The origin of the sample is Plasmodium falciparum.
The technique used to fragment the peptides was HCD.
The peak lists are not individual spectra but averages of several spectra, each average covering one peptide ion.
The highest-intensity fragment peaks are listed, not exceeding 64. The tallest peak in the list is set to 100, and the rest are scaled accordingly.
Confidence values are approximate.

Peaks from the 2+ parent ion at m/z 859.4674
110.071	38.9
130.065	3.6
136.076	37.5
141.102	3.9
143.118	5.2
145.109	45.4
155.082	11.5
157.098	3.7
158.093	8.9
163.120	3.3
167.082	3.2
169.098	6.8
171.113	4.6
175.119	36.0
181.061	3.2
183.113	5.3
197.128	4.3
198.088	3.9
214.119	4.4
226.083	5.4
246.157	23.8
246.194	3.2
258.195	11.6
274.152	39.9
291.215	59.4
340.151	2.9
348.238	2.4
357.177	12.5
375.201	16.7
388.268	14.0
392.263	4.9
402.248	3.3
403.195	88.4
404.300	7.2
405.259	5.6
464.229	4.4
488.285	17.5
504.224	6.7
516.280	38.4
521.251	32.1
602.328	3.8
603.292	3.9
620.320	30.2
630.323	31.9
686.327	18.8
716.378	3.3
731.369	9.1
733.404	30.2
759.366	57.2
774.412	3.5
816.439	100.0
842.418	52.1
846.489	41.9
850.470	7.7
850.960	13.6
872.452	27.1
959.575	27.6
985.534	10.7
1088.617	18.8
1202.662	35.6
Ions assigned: 175.119 (y1 +R), 464.229 (y4 +GMT), 521.251 (y5 +G), 620.320 (y6 +V), 733.404 (y7 +L), 846.489 (y8 +I), 959.575 (y9 +I), 1088.617 (y10 +E), 1202.662 (y11 +N), 274.152 (b1 +(itraq4)-E), 403.195 (b2 +E), 516.280 (b3 +I), 630.323 (b4 +N), 759.366 (b5 +E), 872.452 (b6 +I), 985.534 (b7 +I), 158.093 (y1-17), 504.224 (y5-17), 603.292 (y6-17), 716.378 (y7-17), 246.157 (a1), 375.201 (a2), 488.285 (a3), 602.328 (a4), 731.369 (a5), 850.470 (prec-18^2+), 850.960 (prec-17^2+), 157.098 (int(VG)), 214.119 (int(VGG)), 357.177 (int(EIN)), 145.109 (tag ion)
Peptide call: (itraq4)-EEINEIILVGGMTR, 99%
Elemental formula: C71[13C]3H128N19[15N]O24S
Theoretical neutral mass: 1716.9202 Da
Cleavages seen: 11 of 13
Residues the ladder does not order: G11-T13